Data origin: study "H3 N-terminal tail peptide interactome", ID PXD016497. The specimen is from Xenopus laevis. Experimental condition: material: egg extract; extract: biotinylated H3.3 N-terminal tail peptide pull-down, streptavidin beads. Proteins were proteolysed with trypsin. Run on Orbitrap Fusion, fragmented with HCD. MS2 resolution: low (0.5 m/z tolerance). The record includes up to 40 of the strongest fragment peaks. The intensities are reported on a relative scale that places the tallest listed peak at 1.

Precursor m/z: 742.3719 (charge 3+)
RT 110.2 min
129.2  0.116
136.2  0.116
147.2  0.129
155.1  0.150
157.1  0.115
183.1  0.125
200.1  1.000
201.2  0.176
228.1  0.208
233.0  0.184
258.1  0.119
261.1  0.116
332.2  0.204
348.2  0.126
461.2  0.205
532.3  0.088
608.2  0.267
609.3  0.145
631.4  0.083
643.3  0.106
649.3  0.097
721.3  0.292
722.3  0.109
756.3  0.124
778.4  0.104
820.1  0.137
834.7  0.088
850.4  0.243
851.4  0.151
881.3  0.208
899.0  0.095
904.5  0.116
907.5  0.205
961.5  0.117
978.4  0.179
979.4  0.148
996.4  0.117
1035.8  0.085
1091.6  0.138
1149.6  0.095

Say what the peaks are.
y1-H2O 129.2, Y immonium 136.2, y1 147.2, a2 or y2-H2O 200.1, b2 228.1, y3 332.2, y4 461.2, y5 608.2, y6 721.3, y6 isotope 722.3, y7 850.4, y7 isotope 851.4, y8-NH3 961.5, y8 978.4, y9 1091.6

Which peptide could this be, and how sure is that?
NIPYSTTVEELQEIFENAK
Confidence: high, 99%

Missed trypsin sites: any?
No missed cleavages.

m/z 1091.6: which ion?
At m/z 1091.6 the ion is y9, which denotes the last 9 residues (LQEIFENAK), charge 1+.

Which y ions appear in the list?
y1, y3, y4, y5, y6, y7, y8 and y9.

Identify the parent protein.
Nucleolin (ncl, P20397), residues 331 to 349 (other genes whose proteins hold it: 1).